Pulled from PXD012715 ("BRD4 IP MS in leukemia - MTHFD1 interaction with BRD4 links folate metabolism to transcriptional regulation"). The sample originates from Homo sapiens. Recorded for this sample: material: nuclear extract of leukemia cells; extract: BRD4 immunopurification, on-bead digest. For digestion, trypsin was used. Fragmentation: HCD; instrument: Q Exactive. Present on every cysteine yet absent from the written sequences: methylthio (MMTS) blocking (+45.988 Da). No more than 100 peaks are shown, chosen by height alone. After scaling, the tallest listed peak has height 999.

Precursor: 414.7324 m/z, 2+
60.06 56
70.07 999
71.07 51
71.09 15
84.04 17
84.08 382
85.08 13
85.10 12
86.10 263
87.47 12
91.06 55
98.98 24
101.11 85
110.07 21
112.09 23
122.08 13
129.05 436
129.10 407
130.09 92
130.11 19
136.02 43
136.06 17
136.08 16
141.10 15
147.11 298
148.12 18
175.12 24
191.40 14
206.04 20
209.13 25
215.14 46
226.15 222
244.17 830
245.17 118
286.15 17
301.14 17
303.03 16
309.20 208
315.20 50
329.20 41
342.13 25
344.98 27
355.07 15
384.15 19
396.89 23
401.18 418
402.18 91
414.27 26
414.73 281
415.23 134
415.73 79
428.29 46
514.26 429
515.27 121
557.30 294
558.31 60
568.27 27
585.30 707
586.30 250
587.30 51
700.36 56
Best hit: REDLAPK
Confidence: very strong, 99%
Modified residues: none
Formula: C35H61N11O12
Calculated monoisotopic mass: 827.4501 Da
Intensity explained: 84%
Backbone bonds with an ion: 5 of 6
From protein: Hemogen (HEMGN, Q9BXL5)
Position in protein: 225-231
Organism: Homo sapiens
Measured neutral mass: 827.450 Da
Order taken from the database: R1-E2
Interpreted peaks: P immonium at 70.07; P immonium isotope at 71.07; E-18 immonium at 84.04; K-17 immonium at 84.08; K-17 immonium isotope at 85.08; L/I immonium at 86.10; K immonium at 101.11; R-17 immonium at 112.09; y1-18 at 129.10; y1-17 at 130.09; y1-18 isotope at 130.11; y1 at 147.11; y1 isotope at 148.12; y2-18 at 226.15; y2 at 244.17; y2 isotope at 245.17; b2 at 286.15; y3 at 315.20; b3-17 at 384.15; b3 at 401.18; b3 isotope at 402.18; precursor^2 at 414.73; precursor^2 isotope at 415.23; precursor^2 2nd isotope at 415.73; y4 at 428.29; b4 at 514.26; b4 isotope at 515.27; a5 at 557.30; a5 isotope at 558.31; b5-17 at 568.27; b5 at 585.30; b5 isotope at 586.30; b5 2nd isotope at 587.30